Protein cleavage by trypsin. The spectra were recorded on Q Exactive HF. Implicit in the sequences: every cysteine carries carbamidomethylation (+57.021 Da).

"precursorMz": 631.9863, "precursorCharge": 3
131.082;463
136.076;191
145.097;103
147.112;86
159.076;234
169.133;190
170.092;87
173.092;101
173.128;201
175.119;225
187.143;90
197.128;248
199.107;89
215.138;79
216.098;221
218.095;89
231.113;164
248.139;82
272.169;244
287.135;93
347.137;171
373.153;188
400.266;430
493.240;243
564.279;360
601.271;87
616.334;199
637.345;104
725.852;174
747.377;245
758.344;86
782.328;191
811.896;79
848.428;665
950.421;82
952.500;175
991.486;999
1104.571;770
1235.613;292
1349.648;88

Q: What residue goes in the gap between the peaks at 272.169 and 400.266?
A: For a gap of 128.097, the match is lysine (K), with residue mass 128.095.

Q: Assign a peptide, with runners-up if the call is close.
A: SAITATNMLE[Methyl]TMTDKPR
Confidence: highly likely, 90%

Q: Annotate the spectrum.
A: 175.119 [y1] | 272.169 [y2] | 400.266 [y3] | 616.334 [y5] | 747.377 [y6] | 848.428 [y7] | 991.486 [y8] | 1104.571 [y9] | 1235.613 [y10] | 1349.648 [y11] | 725.852 [y12++] | 159.076 [b2] | 811.896 [b15++] | 131.082 [a2] | 145.097 [internal TA-CO] | 173.092 [internal TA] | 187.143 [internal IT-CO] | 197.128 [internal IT-H2O] | 215.138 [internal IT] | 216.098 [internal TN] | 287.135 [internal ATN] | 347.137 [internal TNM]

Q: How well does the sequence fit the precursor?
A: From the calculated m/z, 631.9851, an error of +1.8 ppm follows.